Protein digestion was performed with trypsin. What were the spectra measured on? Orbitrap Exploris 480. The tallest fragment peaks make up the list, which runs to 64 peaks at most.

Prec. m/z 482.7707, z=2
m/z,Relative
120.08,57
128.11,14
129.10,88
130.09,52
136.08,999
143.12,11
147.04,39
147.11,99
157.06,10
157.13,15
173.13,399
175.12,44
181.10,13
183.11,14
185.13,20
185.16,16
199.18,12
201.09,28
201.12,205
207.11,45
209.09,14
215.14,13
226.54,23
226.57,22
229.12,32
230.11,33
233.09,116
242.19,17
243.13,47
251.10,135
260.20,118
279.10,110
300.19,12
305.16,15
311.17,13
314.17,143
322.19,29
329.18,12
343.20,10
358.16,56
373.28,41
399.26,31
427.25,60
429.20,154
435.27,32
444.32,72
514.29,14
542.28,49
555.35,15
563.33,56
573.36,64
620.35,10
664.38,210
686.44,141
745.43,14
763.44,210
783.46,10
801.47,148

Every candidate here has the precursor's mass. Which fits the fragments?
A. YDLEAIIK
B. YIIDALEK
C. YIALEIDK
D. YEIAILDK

Answer A: YDLEAIIK. How many b and y ions does each candidate match? 8 for A, 2 for B, 2 for C and 2 for D.

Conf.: secure
What each peak is:
129.10 → y1-18
130.09 → y1-17
136.08 → Y immonium
147.11 → y1
157.13 → int. AI-28
185.13 → int. AI
201.09 → int. EA
215.14 → int. LE-28
229.12 → int. DL
242.19 → y2-18
243.13 → int. LE
251.10 → a2
260.20 → y2
279.10 → b2
314.17 → int. LEA
358.16 → int. DLE
373.28 → y3
427.25 → int. LEAI
429.20 → int. DLEA
444.32 → y4
555.35 → y5-18
573.36 → y5
686.44 → y6
783.46 → y7-18
801.47 → y7
Another precursor seems to contribute: SLVTQIFR (2+), giving y1 175.12, b2 201.12, b3 300.19, y2 322.19, y3 435.27, y4 563.33, y5 664.38, y6 763.44